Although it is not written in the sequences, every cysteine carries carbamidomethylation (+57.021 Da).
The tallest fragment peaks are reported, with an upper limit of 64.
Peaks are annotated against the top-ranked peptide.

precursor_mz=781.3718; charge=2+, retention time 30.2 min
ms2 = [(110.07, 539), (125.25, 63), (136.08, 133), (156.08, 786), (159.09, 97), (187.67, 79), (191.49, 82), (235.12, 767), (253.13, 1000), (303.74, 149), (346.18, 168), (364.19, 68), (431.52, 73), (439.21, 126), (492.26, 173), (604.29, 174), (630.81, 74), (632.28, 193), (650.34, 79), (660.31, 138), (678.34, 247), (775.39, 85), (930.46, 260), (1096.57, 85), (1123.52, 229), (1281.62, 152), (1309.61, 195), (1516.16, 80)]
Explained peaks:
- y1, 156.08
- y2, 253.13
- y3, 439.21
- y8, 930.46
- b3, 364.19
- b5, 632.28
- b10, 1123.52
- b11, 1309.61
- y2-H2O, 235.12
- b3-H2O, 346.18
- a5, 604.29
- a11, 1281.62
- PGTHV internal, 492.26
- PGTHVW internal, 678.34
- imm. H, 110.07
- imm. Y, 136.08
- imm. W, 159.09
Likeliest peptide: YSIMHPGTHVWPH [0.90]
Mods: none; Monoisotopic mass: 1560.7296 Da; Protein: Aspartyl/asparaginyl beta-hydroxylase (ASPH, Q12797); Species: Homo sapiens; Order not fixed by the main ion series: Y1-I3, M4-H5, P6-V10

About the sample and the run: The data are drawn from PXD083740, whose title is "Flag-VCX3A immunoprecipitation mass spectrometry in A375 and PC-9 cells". Species: Homo sapiens. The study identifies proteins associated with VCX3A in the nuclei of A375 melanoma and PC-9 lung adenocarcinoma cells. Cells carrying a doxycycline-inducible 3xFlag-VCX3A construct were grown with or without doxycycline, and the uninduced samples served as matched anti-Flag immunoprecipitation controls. Conditions of this sample: material: nuclear extract; genotype: doxycycline-inducible 3xFlag-VCX3A; extract: anti-Flag immunoprecipitate. Cleavage enzyme: trypsin. How were the spectra acquired? On Q Exactive HF, using HCD.